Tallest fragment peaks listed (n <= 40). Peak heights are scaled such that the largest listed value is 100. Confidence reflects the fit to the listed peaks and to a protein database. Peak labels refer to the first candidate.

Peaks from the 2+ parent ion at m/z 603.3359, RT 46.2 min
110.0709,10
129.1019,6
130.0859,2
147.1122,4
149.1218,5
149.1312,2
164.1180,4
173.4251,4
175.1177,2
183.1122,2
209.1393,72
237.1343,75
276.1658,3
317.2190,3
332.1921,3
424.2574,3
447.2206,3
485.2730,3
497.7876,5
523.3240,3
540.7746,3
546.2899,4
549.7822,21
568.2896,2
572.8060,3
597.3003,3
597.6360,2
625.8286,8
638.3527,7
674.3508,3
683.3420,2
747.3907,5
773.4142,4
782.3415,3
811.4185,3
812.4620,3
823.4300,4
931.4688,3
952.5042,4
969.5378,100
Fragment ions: 147.1122 [y1 +K]; 332.1921 [y3 +GQ]; 447.2206 [y4 +D]; 546.2899 [y5 +V]; 674.3508 [y6 +Q]; 773.4142 [y7 +V]; 969.5378 [y9 +PV]; 485.2730 [y9++]; 237.1343 [b2 +HV]; 129.1019 [y1-H2O]; 130.0859 [y1-NH3]; 952.5042 [y9-NH3]; 209.1393 [a2]; 424.2574 [internal PVVQ]; 523.3240 [internal PVVQV]; 638.3527 [internal PVVQVD]; 110.0709 [imm H]
Call: HVPVVQVDGQK
Estimated probability: 99%
Chemical formula: C53H88N16O16 | Backbone bonds with an ion: 7 of 10 | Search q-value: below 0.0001 | From protein: Desulfoferrodoxin (ABID13_000734, A0A3E2VBE9) | Location: 45-55 | Measured neutral mass: 1204.657 Da | Order not shown by the fragments: H1-V2, P3-V4, G9-Q10

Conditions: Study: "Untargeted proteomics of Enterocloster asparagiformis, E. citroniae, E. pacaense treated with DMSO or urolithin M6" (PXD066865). Proteins were proteolysed with trypsin. The peptides were measured on Orbitrap Fusion.